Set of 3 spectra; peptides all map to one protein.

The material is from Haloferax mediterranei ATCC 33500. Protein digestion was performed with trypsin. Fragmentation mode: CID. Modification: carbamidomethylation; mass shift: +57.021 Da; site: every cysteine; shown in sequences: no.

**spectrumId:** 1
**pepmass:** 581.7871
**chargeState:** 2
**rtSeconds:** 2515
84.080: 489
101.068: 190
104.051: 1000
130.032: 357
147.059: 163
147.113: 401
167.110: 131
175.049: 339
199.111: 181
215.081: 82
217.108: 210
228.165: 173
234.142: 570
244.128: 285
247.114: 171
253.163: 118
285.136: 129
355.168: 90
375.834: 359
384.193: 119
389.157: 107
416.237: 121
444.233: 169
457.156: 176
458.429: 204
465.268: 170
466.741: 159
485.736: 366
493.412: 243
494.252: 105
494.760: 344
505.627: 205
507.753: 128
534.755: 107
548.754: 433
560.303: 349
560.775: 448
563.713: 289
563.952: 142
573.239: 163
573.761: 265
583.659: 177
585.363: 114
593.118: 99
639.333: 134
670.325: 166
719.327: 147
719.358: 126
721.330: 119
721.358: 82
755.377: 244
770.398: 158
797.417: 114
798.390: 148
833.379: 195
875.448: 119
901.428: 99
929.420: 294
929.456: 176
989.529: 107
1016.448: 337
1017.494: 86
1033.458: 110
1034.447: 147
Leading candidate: [+43.0058]-MLRPEQMSK (highly likely)
Peak annotations:
- immonium K-NH3, 84.080
- immonium Q, 101.068
- immonium M, 104.051
- a1, 147.059
- y1, 147.113
- b1, 175.049
- y2, 234.142
- a3, 416.237
- b3, 444.233
- y8++, 494.760
- b5, 670.325
- y6, 719.327
- b6, 798.390
- a7, 901.428
- b7, 929.420
- b8, 1016.448

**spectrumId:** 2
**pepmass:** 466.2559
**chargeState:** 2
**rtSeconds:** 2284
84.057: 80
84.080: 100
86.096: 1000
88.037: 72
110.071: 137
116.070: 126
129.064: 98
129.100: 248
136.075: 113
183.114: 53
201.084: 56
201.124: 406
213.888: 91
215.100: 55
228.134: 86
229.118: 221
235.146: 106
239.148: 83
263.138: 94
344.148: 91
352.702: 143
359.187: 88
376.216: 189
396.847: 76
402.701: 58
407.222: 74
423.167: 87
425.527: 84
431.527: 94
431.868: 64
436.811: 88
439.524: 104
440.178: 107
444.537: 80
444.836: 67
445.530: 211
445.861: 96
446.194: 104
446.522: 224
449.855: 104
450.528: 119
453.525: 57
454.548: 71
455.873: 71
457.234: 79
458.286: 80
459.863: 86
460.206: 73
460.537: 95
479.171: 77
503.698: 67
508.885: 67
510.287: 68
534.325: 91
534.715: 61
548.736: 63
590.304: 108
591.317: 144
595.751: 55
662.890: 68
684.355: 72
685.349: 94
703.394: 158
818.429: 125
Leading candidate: LDIDVQKT (highly likely)
Peak annotations:
- immonium K-NH3, 84.080
- immonium L/I, 86.096
- a2, 201.124
- b2, 229.118
- y3-NH3, 359.187
- y3, 376.216
- b4, 457.234
- y5, 590.304
- b6, 684.355
- y6, 703.394
- y7, 818.429

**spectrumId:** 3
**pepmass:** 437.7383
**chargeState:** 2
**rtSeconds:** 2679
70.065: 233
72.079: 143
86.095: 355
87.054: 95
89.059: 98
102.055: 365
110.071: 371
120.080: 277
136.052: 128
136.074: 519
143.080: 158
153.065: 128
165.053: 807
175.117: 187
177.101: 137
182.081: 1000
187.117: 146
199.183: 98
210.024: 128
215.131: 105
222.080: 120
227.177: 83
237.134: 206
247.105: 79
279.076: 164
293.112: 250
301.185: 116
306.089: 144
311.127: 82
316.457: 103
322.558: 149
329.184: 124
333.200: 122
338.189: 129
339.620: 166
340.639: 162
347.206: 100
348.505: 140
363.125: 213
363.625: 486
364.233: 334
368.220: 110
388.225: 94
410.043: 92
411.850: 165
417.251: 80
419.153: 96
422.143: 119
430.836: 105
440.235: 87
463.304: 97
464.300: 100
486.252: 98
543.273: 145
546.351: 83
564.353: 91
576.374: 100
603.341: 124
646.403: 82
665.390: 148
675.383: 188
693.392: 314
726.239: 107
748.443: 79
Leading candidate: LLHVTEY (highly likely)
Peak annotations:
- immonium V, 72.079
- immonium L/I, 86.095
- immonium E, 102.055
- immonium H, 110.071
- immonium Y, 136.074
- y1, 182.081
- a2, 199.183
- b2, 227.177
- y2-H2O, 293.112
- y2, 311.127
- b6-H2O++, 338.189
- b6++, 347.206
- b3, 364.233
- b4, 463.304
- b5, 564.353
- b6-H2O, 675.383
- b6, 693.392

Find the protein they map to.
A-type ATP synthase subunit I (atpI, I3R1C6).

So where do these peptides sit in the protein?
MLRPEQMSK (1-9), LLHVTEY (31-37), LDIDVQKT (258-265).

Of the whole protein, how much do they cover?
Coverage = 24/729 residues = 3%.